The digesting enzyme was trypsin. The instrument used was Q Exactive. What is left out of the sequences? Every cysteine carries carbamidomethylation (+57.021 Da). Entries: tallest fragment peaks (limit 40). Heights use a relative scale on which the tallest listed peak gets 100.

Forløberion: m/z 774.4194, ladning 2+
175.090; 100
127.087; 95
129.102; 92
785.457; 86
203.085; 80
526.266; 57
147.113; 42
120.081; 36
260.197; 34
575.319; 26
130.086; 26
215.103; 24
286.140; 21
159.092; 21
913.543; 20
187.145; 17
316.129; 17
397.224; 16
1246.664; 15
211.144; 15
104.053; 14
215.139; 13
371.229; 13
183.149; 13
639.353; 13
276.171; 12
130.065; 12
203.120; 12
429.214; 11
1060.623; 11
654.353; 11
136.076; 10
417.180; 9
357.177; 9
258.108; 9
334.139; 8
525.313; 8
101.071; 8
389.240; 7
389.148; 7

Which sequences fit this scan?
{"AMVDAFKPIWELK": 0.99}

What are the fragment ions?
imm M 104.053
imm F 120.081
y1-H2O 129.102
y1-NH3 130.086
y1 147.113
imm W 159.092
a2 175.090
internal PI-CO 183.149
b2 203.085
internal PI 211.144
internal VD 215.103
y2 260.197
internal FK 276.171
internal VDA 286.140
internal WE 316.129
internal DAF 334.139
y3-H2O 371.229
y3 389.240
internal PIW 397.224
b4 417.180
internal IWE 429.214
internal PIWE 526.266
y4 575.319
internal PIWEL 639.353
y6 785.457
y7 913.543
y8 1060.623

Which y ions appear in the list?
y1, y2, y3, y4, y6, y7 and y8.

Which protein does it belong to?
Glutamate dehydrogenase (gluD, A0A0B7GUB4, Treponema phagedenis), residues 380 to 392.

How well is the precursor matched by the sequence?
The error is +1.6 ppm relative to the theoretical m/z of 774.4182.